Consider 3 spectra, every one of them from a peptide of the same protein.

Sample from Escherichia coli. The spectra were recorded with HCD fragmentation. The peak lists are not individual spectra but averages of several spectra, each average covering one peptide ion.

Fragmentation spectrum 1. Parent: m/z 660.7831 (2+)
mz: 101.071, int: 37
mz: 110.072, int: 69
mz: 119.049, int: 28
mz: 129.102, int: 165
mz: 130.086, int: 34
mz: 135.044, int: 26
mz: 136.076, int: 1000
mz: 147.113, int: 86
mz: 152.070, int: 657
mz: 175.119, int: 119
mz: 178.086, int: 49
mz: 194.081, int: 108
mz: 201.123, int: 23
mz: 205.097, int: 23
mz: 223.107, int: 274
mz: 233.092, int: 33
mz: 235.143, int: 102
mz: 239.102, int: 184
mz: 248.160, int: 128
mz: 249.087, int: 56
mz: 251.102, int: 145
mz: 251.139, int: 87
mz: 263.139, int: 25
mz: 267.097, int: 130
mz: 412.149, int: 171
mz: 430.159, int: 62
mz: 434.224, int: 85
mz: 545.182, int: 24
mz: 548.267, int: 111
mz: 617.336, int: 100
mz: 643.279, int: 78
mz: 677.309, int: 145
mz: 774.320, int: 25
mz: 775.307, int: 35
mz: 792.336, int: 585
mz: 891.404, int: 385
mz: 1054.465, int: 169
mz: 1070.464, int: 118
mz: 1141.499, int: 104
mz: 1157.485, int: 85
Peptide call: Y[Oxidation]SYVDENGETK (confidence 0.99)
Fragment ions:
147.113	y1
248.160	y2
434.224	y4
548.267	y5
677.309	y6
792.336	y7
891.404	y8
1054.465	y9
1141.499	y10
267.097	b2
430.159	b3
129.102	y1-H2O
130.086	y1-NH3
774.320	y7-H2O
775.307	y7-NH3
249.087	b2-H2O
412.149	b3-H2O
152.070	a1
239.102	a2
223.107	int. SY-CO
233.092	int. SY-H2O
235.143	int. YV-CO
251.102	int. SY
263.139	int. YV
136.076	imm Y

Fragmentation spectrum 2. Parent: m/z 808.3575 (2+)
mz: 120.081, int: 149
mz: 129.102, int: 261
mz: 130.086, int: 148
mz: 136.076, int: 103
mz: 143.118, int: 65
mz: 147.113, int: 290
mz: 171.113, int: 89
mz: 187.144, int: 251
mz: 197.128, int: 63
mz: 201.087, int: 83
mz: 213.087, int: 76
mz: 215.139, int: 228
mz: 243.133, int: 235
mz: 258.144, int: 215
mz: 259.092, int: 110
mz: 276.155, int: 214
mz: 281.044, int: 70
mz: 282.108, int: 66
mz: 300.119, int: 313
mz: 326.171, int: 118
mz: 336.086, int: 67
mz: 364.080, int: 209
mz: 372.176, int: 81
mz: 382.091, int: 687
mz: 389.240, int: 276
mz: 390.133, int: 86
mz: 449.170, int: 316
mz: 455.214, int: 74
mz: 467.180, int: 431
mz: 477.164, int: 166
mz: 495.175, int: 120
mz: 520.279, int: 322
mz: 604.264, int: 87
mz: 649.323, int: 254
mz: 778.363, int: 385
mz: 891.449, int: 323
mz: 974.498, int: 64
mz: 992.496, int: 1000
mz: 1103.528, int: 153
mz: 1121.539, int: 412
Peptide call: EC[Trioxidation]TLETLEEMLEK (confidence 0.99)
Fragment ions:
147.113	y1
276.155	y2
389.240	y3
520.279	y4
649.323	y5
778.363	y6
891.449	y7
992.496	y8
1121.539	y9
281.044	b2
382.091	b3
495.175	b4
129.102	y1-H2O
130.086	y1-NH3
258.144	y2-H2O
1103.528	y9-H2O
364.080	b3-H2O
477.164	b4-H2O
467.180	a4
187.144	int. TL-CO
197.128	int. TL-H2O
215.139	int. TL
243.133	int. LE
259.092	int. EE
372.176	int. LEE
390.133	int. EEM

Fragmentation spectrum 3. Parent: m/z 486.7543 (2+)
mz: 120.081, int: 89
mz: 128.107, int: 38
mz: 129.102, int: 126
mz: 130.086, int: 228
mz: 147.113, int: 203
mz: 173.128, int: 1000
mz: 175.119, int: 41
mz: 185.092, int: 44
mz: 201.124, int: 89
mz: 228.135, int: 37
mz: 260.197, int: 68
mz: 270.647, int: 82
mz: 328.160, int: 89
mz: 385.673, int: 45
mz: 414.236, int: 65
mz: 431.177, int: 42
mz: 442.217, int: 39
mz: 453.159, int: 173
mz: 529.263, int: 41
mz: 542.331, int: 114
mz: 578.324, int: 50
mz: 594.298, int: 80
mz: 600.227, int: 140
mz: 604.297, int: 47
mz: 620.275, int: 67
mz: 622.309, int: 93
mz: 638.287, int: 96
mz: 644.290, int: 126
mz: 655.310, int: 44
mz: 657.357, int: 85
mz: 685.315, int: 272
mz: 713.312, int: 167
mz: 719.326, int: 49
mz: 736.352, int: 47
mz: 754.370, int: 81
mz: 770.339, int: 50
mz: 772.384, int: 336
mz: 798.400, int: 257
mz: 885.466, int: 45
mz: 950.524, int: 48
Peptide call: SLDDFLIK with a sodium ion in place of a proton (+21.982 Da) (unlocalised) (confidence 0.99)
Fragment ions:
147.113	y1
260.197	y2
657.357	y5
772.384	y6
885.466	y7
201.124	b2
453.159	b4
600.227	b5
713.312	b6
129.102	y1-H2O
130.086	y1-NH3
754.370	y6-H2O
173.128	a2
685.315	a6
120.081	imm F

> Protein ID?
DNA-binding protein H-NS (hns, P0ACF8).

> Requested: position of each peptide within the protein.
ECTLETLEEMLEK (20-32), YSYVDENGETK (97-107), SLDDFLIK (129-136).

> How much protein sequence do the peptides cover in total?
Covered residues: 32/137 (23%).